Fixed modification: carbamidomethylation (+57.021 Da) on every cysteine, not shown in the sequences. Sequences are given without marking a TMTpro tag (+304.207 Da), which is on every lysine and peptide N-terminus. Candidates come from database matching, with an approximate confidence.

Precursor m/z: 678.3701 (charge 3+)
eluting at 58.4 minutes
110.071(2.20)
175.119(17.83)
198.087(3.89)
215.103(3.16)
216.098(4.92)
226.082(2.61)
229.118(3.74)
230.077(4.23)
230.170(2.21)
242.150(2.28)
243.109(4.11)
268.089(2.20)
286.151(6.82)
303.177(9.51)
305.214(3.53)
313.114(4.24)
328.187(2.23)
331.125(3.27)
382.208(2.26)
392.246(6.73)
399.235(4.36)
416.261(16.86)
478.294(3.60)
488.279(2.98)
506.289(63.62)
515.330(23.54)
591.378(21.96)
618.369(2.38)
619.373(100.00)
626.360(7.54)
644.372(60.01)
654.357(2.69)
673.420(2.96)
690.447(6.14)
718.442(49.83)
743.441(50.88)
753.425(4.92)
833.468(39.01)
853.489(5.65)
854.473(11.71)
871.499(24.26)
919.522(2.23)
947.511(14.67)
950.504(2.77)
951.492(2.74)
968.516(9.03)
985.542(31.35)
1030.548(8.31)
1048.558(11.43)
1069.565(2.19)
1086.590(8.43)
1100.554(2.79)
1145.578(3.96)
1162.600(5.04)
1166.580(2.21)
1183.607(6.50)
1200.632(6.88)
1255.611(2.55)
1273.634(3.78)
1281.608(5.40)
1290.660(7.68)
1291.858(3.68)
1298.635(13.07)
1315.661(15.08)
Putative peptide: SNLVDNTNQVEVLQR, probability 0.99
Chemical formula: C79[13C]7H146N24[15N]2O30
Error: +0.5 ppm
Explained intensity: 94%
Cleavages seen: 14 of 14
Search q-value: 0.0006
Precursor neutral mass: 2032.088 Da
Residues whose order the peaks leave open: none
Ions assigned:
110.071(2.20) (n/a)
175.119(17.83) (y1)
198.087(3.89) (internal NT-H2O)
215.103(3.16) (internal VD)
216.098(4.92) (internal NT)
226.082(2.61) (n/a)
229.118(3.74) (internal VE)
230.077(4.23) (internal DN)
230.170(2.21) (n/a)
242.150(2.28) (internal LQ)
243.109(4.11) (internal NQ)
268.089(2.20) (n/a)
286.151(6.82) (y2-NH3)
303.177(9.51) (y2)
305.214(3.53) (tag ion)
313.114(4.24) (internal DNT-H2O)
328.187(2.23) (internal LVD)
331.125(3.27) (internal DNT)
382.208(2.26) (n/a)
392.246(6.73) (b1)
399.235(4.36) (y3-NH3)
416.261(16.86) (y3)
478.294(3.60) (a2)
488.279(2.98) (b2-H2O)
506.289(63.62) (b2)
515.330(23.54) (y4)
591.378(21.96) (a3)
618.369(2.38) (n/a)
619.373(100.00) (b3)
626.360(7.54) (y5-H2O)
644.372(60.01) (y5)
654.357(2.69) (n/a)
673.420(2.96) (n/a)
690.447(6.14) (a4)
718.442(49.83) (b4)
743.441(50.88) (y6)
753.425(4.92) (n/a)
833.468(39.01) (b5)
853.489(5.65) (y7-H2O)
854.473(11.71) (y7-NH3)
871.499(24.26) (y7)
919.522(2.23) (a6)
947.511(14.67) (b6)
950.504(2.77) (n/a)
951.492(2.74) (n/a)
968.516(9.03) (y8-NH3)
985.542(31.35) (y8)
1030.548(8.31) (b7-H2O)
1048.558(11.43) (b7)
1069.565(2.19) (y9-NH3)
1086.590(8.43) (y9)
1100.554(2.79) (n/a)
1145.578(3.96) (b8-NH3)
1162.600(5.04) (b8)
1166.580(2.21) (n/a)
1183.607(6.50) (y10-NH3)
1200.632(6.88) (y10)
1255.611(2.55) (n/a)
1273.634(3.78) (b9-NH3)
1281.608(5.40) (n/a)
1290.660(7.68) (b9)
1291.858(3.68) (n/a)
1298.635(13.07) (y11-NH3)
1315.661(15.08) (y11)

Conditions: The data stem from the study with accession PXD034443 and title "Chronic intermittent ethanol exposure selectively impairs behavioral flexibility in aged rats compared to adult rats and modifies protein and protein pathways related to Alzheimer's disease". The sample analysed here came from Rattus norvegicus. Sample conditions: material: hippocampus; time: aged (70 weeks old at start); tmt mix: ethanol gavage and water gavage rats; fraction: 19. Digestion enzyme: trypsin. Run on Q Exactive HF.